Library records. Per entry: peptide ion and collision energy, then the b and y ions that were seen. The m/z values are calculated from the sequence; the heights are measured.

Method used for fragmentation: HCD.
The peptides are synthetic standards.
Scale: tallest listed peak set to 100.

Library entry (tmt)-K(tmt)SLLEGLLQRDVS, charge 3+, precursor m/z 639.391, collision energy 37
106.050	3 y1
205.118	4 y2
294.218	19 b1^2
337.734	58 b2^2
394.276	94 b3^2
450.818	57 b4^2
476.246	8 y4
515.339	65 b5^2
543.850	100 b6^2
600.392	93 b7^2
604.305	10 y5
656.934	36 b8^2
674.460	4 b2
717.389	19 y6
720.963	15 b9^2
787.544	6 b3
830.473	6 y7
856.527	3 b11^2
887.495	39 y8
900.628	3 b4
1016.537	22 y9
1029.671	3 b5
1086.692	4 b6
1129.621	15 y10
1199.776	3 b7
1242.705	4 y11
1329.737	7 y12

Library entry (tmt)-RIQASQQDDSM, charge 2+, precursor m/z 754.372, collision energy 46
150.058	100 y1
237.090	53 y2
386.271	73 b1
393.245	56 b5^2
457.274	50 b6^2
499.355	41 b2
521.304	27 b7^2
578.817	48 b8^2
627.414	28 b3
636.331	34 b9^2
698.451	19 b4
785.483	45 b5
913.542	31 b6
1156.627	11 b8

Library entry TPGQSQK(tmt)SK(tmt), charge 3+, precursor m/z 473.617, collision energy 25
199.108	46 b2
256.129	12 b3
376.276	29 y1
384.188	17 b4
410.786	75 y3^2
463.308	63 y2
474.816	100 y4^2
478.772	12 b7^2

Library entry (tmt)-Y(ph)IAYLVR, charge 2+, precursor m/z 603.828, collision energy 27
175.119	100 y1
274.187	26 y2
387.271	32 y3
473.200	13 b1
550.335	8 y4
586.284	8 b2
621.372	7 y5
657.321	22 b3
734.456	8 y6
820.384	59 b4
933.468	49 b5
1032.537	64 b6

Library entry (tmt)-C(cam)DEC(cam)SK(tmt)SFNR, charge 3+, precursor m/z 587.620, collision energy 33
175.119	43 y1
289.162	5 y2
390.201	6 b1
484.280	6 y6^2
505.228	63 b2
564.295	35 y7^2
619.799	41 b6^2
628.816	100 y8^2
634.270	23 b3
663.315	22 b7^2
686.330	13 y9^2
736.849	19 b8^2
793.871	64 b9^2

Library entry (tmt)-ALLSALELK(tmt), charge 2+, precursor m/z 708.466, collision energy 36
301.207	88 b1
376.276	63 y1
414.291	100 b2
489.360	70 y2
527.375	72 b3
614.407	52 b4
618.402	46 y3
685.445	55 b5
731.486	44 y4
798.529	45 b6
802.524	45 y5
889.556	98 y6
927.571	75 b7
1002.640	63 y7
1040.655	27 b8
1115.724	40 y8

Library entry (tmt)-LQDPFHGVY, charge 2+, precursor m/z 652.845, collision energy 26
182.081	3 y1
343.254	2 b1
471.313	2 b2
475.230	14 y4
484.264	36 b6^2
512.774	100 b7^2
562.309	83 b8^2
586.340	66 b3
683.393	3 b4
719.351	30 y6
830.461	51 b5
967.520	7 b6

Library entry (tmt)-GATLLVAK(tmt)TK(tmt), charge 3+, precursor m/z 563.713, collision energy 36
287.192	31 b1
358.229	36 b2
376.276	62 y1
417.794	7 y3^2
453.313	16 y4^2
459.276	74 b3
477.323	61 y2
502.847	15 y5^2
559.389	15 y6^2
572.361	100 b4

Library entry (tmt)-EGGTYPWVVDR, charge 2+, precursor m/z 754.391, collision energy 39
175.119	100 y1
290.146	9 y2
359.213	22 b1
389.214	7 y3
416.234	9 b2
473.256	11 b3
488.283	6 y4
574.303	41 b4
674.362	2 y5
737.367	75 b5
771.415	18 y6
834.419	4 b6
934.478	6 y7
1020.499	14 b7
1035.526	2 y8
1092.547	3 y9
1119.567	5 b8
1149.569	15 y10
1333.663	6 b10

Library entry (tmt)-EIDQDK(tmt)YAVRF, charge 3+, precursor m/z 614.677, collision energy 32
166.086	4 y1
359.213	17 b1
421.256	3 y3
472.297	8 b2
492.293	4 y4
506.811	74 y6^2
564.324	4 y7^2
587.324	77 b3
594.337	36 b6^2
628.353	100 y8^2
655.356	4 y5
675.869	26 b7^2
685.867	8 y9^2
711.387	43 b8^2
742.409	18 y10^2
760.922	36 b9^2
830.409	59 b5

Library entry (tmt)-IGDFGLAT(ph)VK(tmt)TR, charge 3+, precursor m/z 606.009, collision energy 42
175.119	45 y1
276.167	8 y2
317.216	13 y3^2
343.254	24 b1
366.750	32 y4^2
400.276	9 b2
515.303	100 b3
633.424	8 y3
662.371	14 b4
719.393	73 b5
732.493	5 y4
832.477	23 b6
903.514	7 b7